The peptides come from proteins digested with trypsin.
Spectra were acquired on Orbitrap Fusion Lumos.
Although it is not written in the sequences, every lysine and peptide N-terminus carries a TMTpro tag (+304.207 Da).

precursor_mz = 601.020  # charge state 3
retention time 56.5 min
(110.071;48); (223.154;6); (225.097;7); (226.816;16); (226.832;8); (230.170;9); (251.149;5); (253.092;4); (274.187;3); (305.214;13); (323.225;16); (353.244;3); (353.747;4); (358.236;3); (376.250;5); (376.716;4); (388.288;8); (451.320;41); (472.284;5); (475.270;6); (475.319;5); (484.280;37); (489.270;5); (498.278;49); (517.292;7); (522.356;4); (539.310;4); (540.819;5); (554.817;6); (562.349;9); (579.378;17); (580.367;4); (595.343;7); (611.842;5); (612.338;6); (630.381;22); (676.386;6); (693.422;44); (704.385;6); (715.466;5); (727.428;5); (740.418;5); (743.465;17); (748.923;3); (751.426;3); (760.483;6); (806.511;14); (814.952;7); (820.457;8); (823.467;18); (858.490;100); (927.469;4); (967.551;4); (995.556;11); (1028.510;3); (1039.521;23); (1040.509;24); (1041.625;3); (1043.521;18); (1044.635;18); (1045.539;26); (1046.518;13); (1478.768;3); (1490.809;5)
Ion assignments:
110.071,imm(H)
223.154,internal-HL-28
225.097,internal-DH-28
251.149,internal-HL
253.092,internal-DH
305.214,whole tag
451.320,y(1)
472.284,y(5)^2
489.270,b(6)-18^2
498.278,b(6)^2
517.292,b(2)
554.817,b(7)^2
562.349,y(2)-17
579.378,y(2)
595.343,precursor-17^3
611.842,b(8)^2
630.381,b(3)
676.386,y(3)-17
693.422,y(3)
715.466,a(4)
743.465,b(4)
806.511,y(4)
858.490,b(5)
967.551,a(6)
995.556,b(6)
Sequences that fit:
* Q[-17.0265]TLIDHLNQK (likely)
Neutral mass: 1800.038 Da